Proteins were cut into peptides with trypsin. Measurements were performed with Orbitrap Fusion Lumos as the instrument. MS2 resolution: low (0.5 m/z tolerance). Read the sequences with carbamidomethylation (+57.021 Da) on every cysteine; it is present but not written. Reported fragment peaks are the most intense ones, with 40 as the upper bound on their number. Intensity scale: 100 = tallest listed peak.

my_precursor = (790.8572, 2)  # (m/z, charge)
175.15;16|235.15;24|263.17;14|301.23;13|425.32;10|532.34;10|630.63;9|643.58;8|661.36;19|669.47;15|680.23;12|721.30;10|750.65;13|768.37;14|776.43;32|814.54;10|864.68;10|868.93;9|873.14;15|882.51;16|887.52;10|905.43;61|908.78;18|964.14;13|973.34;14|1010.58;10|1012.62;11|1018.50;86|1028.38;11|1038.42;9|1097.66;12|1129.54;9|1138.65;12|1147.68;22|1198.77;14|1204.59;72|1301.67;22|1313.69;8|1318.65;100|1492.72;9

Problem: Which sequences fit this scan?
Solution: VYNGELEDEEIDR [near certain]

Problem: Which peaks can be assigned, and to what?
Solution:
* 175.15 = y1
* 235.15 = a2
* 263.17 = b2
* 532.34 = y4
* 661.36 = y5
* 776.43 = y6
* 905.43 = y7
* 1018.50 = y8
* 1129.54 = y9-H2O
* 1147.68 = y9
* 1204.59 = y10
* 1301.67 = y11-NH3
* 1318.65 = y11

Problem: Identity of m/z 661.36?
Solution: That's y5 at m/z 661.36, in other words the last 5 residues (EEIDR), charge 1+.

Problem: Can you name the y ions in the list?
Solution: y1, y4, y5, y6, y7, y8, y9, y10 and y11.

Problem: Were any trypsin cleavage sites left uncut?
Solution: No.

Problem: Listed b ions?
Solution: b2.